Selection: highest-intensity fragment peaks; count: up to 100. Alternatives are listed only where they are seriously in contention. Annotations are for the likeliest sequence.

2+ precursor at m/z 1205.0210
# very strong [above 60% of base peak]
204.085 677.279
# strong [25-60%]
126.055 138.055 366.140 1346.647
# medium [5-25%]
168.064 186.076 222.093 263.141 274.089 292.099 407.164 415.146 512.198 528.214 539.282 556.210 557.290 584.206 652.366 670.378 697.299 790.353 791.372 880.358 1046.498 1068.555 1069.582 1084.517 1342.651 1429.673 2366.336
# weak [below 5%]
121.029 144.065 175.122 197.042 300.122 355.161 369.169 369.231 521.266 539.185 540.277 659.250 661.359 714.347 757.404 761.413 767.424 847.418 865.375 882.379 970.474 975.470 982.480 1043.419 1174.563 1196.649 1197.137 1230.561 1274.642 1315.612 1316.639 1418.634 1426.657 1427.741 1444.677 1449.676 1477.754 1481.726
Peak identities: none
Peptide call: unknown

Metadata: The biological material was derived from Sus scrofa domesticus. Sample details: material: spermatozoa. Cleaved with trypsin. Acquired on TripleTOF 5600.